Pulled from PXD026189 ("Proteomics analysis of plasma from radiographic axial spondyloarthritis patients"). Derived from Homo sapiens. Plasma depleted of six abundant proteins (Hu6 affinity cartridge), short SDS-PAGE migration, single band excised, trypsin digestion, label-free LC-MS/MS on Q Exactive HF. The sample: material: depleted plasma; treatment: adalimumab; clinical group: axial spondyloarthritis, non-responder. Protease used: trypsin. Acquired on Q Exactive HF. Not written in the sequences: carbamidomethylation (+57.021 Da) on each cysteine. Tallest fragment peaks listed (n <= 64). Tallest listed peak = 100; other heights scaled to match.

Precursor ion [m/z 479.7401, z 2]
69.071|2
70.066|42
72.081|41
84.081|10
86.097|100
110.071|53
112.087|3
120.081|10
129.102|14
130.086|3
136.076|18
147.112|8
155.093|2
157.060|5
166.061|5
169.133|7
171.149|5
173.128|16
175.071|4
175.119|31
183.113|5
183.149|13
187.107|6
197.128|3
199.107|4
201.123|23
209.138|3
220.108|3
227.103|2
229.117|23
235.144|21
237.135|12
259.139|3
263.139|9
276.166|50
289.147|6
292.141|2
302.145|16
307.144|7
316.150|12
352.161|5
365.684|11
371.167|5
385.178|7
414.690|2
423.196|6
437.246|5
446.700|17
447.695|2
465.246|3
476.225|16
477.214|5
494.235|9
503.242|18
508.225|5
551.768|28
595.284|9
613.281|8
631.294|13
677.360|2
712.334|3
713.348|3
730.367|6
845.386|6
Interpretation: IDVHW[Dioxidation]TR
Posterior probability: 0.90
Modified residues: dioxidation on W5
Elemental formula: C42H63N13O13
Theoretical neutral mass: 957.4668 Da
Mass error: -1.2 ppm
From protein: Zinc-alpha-2-glycoprotein (AZGP1, P25311)
Organism: Homo sapiens
Measured neutral mass: 957.466 Da
Ion assignments:
- immonium V, 72.081
- immonium L/I, 86.097
- immonium H, 110.071
- immonium R-NH3, 112.087
- y1, 175.119
- a2, 201.123
- internal VH-CO, 209.138
- b2, 229.117
- internal VH, 237.135
- y2-NH3, 259.139
- y2, 276.166
- y4-H2O++, 307.144
- y4++, 316.150
- internal DVH, 352.161
- y5++, 365.684
- y6++, 423.196
- b4, 465.246
- y3-H2O, 476.225
- y3-NH3, 477.214
- y3, 494.235
- y4-H2O, 613.281
- y4, 631.294
- y5, 730.367
- y6, 845.386